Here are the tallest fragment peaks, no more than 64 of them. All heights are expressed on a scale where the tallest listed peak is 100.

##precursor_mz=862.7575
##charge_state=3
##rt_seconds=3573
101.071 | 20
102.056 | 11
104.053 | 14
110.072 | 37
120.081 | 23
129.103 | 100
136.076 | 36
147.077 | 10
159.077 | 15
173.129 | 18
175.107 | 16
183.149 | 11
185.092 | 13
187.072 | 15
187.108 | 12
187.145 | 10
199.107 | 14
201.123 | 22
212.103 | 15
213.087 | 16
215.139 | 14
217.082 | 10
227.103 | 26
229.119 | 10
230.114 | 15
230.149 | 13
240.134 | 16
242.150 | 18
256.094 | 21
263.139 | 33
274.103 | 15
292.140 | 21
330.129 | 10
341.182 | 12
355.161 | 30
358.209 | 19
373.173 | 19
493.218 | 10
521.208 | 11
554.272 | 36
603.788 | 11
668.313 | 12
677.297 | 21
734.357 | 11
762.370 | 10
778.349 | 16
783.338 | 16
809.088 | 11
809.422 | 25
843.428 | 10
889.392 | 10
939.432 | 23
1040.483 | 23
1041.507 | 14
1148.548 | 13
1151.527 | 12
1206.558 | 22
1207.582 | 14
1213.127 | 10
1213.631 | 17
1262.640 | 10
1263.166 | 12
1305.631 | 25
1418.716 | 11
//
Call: KQTPSGYTLDDVIQTGVDNPGHPF - 90%
Elemental formula: C114H172N30O39 | Calculated mass: 2585.2398 Da | Precursor error: +4.2 ppm | Share of listed intensity explained: 39% | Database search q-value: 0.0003 | Neutral mass: 2585.251 Da | Order not shown by the fragments: K1-T3, P4-Y7, T8-D11, G16-V17, P20-H22, P23-F24
Assigned peaks: {"imm. Q": 101.071, "imm. H": 110.072, "b2-H2O++": 120.081, "imm. Y": 136.076, "b2-NH3": 240.134, "y2": 263.139, "PGH internal": 292.140, "DDV internal": 330.129, "b3-NH3": 341.182, "b3": 358.209, "b7-NH3++": 373.173, "y5": 554.272, "b11++": 603.788, "y6": 668.313, "b7": 762.370, "y7": 783.338, "y9": 939.432, "y10": 1040.483, "y11-NH3": 1151.527, "b11": 1206.558, "b12": 1305.631, "b13": 1418.716}

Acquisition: Sample origin: Siniperca chuatsi. The study profiles the peptidome of Chouguiyu, a traditional fermented mandarin fish, after 0, 4 and 8 days of fermentation, with three samples per time point. It aims to identify ACE inhibitory peptides, their precursor proteins, and the microbes whose proteases may form them. Sample details: material: fermented fish (Chouguiyu); treatment: spontaneous fermentation; time: 8 days fermentation; extract: peptide extract (0.01 M HCl, ethanol deproteinised). The peptides were analyzed without enzymatic digestion. Spectra were acquired by HCD fragmentation; the instrument was Q Exactive HF.